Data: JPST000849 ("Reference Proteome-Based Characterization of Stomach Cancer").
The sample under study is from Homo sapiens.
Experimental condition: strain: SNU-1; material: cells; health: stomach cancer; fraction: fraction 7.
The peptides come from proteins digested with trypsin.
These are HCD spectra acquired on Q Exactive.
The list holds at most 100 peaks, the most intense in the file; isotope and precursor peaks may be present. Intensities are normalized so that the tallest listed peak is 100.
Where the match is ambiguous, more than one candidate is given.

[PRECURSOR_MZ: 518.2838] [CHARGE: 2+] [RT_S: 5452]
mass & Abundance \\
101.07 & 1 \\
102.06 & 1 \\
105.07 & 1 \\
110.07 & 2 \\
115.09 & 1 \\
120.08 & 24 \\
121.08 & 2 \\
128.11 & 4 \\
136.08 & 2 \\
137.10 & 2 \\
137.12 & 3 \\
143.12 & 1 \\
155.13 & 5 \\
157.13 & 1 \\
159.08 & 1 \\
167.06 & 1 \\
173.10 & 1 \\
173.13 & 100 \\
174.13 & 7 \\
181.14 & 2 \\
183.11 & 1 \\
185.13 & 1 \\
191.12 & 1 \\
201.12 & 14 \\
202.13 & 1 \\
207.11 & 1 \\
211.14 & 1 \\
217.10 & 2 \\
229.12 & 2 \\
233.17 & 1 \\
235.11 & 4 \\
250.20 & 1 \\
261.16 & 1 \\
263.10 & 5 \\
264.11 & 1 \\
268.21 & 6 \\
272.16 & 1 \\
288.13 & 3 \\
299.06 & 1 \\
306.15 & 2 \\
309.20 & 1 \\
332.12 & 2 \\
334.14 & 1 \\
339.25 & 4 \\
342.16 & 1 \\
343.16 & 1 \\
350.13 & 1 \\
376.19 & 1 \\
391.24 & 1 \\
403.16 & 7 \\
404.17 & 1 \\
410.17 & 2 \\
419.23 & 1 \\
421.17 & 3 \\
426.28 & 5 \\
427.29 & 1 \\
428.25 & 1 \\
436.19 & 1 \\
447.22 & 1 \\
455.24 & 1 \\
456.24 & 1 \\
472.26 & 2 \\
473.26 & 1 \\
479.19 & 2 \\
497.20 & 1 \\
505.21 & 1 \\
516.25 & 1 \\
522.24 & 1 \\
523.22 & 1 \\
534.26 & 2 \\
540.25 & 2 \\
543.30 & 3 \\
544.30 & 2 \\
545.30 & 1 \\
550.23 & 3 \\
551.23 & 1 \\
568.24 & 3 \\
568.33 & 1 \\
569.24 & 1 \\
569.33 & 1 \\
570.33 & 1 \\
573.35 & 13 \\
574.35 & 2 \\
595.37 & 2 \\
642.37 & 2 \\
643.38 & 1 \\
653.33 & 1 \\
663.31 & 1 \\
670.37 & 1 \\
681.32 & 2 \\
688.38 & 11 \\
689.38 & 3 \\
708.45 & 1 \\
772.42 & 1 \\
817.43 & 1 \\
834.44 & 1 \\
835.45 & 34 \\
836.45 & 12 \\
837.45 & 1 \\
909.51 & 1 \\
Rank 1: SIFDFSALK[Label:13C(6)15N(2)] (prob. 0.99)
PTMs: a heavy SILAC label on K9
Calculated monoisotopic mass: 1034.5528 Da
Matched intensity: 79%
Bonds covered: 7 of 8
Order not shown by the fragments: S1-I2
Marked peaks:
mz,ion
120.08,immonium F
121.08,immonium F isotope
137.12,y1-H2O+
155.13,y1+
157.13,int. AL-CO
159.08,int. SA
173.13,a2+
174.13,a2+ isotope
183.11,b2-H2O+
185.13,int. AL
201.12,b2+
202.13,b2+ isotope
207.11,int. FS-CO
217.10,int. FS-H2O
233.17,int. IF-CO
235.11,int. FS
250.20,y2-H2O+
261.16,int. IF
263.10,int. FD
264.11,int. FD isotope
268.21,y2+
272.16,int. SAL
288.13,int. FSA-H2O
306.15,int. FSA
332.12,int. DFS-H2O
339.25,y3+
350.13,int. DFS
376.19,int. IFD
410.17,int. FDF
419.23,int. FSAL
421.17,int. DFSA
426.28,y4+
427.29,y4+ isotope
497.20,int. FDFS
573.35,y5+
574.35,y5+ isotope
670.37,y6-H2O+
688.38,y6+
689.38,y6+ isotope
817.43,y7-H2O+
835.45,y7+
836.45,y7+ isotope
837.45,y7+ 2nd isotope